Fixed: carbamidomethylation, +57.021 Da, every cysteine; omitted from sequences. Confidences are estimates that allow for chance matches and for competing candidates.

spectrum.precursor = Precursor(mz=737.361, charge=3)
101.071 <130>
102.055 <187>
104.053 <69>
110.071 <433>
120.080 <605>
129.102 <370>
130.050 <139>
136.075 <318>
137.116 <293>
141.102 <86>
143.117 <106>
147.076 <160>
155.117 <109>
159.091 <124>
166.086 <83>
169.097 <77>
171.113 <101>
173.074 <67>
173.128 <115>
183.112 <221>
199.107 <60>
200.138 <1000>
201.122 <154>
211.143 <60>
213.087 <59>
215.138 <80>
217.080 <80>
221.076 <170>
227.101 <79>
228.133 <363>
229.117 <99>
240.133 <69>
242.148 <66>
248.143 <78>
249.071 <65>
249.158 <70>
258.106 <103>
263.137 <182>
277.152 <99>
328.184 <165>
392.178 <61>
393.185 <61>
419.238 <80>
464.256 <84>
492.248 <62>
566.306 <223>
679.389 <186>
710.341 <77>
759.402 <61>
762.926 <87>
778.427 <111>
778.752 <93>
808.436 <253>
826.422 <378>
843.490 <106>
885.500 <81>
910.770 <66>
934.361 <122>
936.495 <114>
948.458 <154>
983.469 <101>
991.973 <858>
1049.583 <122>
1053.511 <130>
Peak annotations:
y1+ +F	166.09
y2+ +P	263.14
y3+ +R	419.24
y4+ +F	566.31
y5+ +L	679.39
y6+ +E	808.44
y7+ +Q	936.50
y8+ +L	1049.58
y13++	826.42
y15++ +ED	948.46
y16++ +S	991.97
b2+ +NL	228.13
a2+	200.14
int. LS-CO	173.13
int. LS-H2O	183.11
int. LS	201.12
int. SE	217.08
int. DL	229.12
int. LQ	242.15
int. QE	258.11
immonium Q	101.07
immonium E	102.06
immonium F	120.08
Interpretation: NLSEDTRETDLQELFRPF - near certain
Calculated monoisotopic mass: 2209.0651 Da
Share of listed intensity explained: 54%
Protein match: Eukaryotic translation initiation factor 3 subunit G (EIF3G, O75821)
Residues: 245-262
Taxon: Homo sapiens

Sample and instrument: Sample: Homo sapiens. The sample: material: cell lysate; method: SILAC, Q Exactive; silac pair: MCF-10A vs MCF-7. The experiment used HCD for fragmentation.